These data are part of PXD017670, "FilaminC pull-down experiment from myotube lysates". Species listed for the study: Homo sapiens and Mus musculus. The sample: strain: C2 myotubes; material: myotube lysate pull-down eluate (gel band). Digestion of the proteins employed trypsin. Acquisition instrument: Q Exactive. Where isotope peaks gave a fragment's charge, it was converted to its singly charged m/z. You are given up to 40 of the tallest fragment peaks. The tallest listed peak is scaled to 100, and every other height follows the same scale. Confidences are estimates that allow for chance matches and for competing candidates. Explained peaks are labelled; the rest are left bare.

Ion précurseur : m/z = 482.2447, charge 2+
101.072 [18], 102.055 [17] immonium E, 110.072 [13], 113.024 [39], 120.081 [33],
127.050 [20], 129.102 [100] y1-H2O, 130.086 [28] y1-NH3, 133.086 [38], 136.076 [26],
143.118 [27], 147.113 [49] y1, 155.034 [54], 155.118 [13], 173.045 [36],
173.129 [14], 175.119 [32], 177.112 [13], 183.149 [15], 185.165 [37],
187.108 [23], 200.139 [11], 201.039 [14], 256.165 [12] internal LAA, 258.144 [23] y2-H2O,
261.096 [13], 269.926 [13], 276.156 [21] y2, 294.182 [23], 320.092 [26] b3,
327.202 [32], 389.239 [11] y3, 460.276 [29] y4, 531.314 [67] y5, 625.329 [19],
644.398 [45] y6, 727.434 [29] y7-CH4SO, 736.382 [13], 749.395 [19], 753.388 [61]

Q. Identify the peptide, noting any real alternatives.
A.
  GDM(ox)LAALEK, 99%